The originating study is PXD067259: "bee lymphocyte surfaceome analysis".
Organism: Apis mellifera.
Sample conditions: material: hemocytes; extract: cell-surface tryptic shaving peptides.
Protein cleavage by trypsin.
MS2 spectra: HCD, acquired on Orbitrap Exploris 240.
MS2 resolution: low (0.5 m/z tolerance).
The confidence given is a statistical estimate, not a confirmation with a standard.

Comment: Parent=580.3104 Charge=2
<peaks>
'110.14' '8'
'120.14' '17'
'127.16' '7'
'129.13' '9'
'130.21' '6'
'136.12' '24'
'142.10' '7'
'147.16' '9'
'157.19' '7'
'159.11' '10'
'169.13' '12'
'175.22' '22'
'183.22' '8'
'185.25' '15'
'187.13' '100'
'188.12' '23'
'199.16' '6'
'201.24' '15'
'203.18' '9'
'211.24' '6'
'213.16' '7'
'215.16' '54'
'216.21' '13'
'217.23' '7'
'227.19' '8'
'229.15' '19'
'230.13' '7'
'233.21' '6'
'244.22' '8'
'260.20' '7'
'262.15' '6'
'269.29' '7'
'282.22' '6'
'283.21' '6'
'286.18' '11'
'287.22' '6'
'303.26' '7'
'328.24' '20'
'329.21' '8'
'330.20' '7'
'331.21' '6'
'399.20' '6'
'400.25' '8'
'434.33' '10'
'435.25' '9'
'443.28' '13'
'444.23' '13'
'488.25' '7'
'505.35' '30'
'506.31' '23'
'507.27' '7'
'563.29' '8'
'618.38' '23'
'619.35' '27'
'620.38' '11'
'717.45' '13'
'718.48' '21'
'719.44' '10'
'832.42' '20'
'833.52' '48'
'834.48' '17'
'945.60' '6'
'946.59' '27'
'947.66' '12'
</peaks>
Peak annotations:
157.19: y1-H2O
175.22: y1
187.13: a2
215.16: b2
286.18: y2-NH3
303.26: y2
328.24: b3
434.33: y3
443.28: b4
488.25: y4-NH3
505.35: y4
618.38: y5
717.45: y6
832.42: y7
945.60: y8
Best hit: DVIDVLAMQR
ID confidence: very high, 99%
Mods: none
Elemental formula: C49H86N14O16S
Precursor mass error: -0.4 ppm
Explained intensity: 38%
Backbone bonds with an ion: 8 of 9
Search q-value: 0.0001
Source protein: Cyclin-Q (412342, A0A7M7G954)
Order not fixed by the main ion series: D1-V2